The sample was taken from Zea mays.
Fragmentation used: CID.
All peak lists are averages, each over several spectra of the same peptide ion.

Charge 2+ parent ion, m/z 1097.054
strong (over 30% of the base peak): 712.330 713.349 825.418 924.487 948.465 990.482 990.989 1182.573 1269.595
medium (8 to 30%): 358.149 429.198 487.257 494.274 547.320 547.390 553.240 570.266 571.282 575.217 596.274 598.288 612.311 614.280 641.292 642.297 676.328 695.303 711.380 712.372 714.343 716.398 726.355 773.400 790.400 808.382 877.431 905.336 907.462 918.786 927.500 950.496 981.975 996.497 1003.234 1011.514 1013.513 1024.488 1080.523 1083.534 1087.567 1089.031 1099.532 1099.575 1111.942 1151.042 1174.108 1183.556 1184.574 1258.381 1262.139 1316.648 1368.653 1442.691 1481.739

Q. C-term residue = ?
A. K, that is, lysine.

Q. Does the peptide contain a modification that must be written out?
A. No.

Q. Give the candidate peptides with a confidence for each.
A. {"VNPQMAALVSSFASNETLWK": "99%"}

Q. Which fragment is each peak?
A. y4 at 547.320, y6 at 790.400, y7 at 877.431, y8 at 948.465, y10 at 1182.573, y11 at 1269.595, y12 at 1368.653, y13 at 1481.739, y18++ at 990.482, b5 at 570.266, b6 at 641.292, b7 at 712.330, b8 at 825.418, b9 at 924.487, b10 at 1011.514, b13 at 1316.648, y12-NH3++ at 676.328, y18-NH3++ at 981.975, b5-NH3 at 553.240, b7-NH3 at 695.303, b8-NH3 at 808.382, b9-NH3 at 907.462, b11-H2O at 1080.523, internal PQMAAL at 612.311, y18++ iso1 at 990.989

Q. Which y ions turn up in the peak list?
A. y4, y6, y7, y8, y10, y11, y12, y13 and y18.

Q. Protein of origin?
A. Peroxidase 1 (PER1, A5H8G4), residues 289 to 308.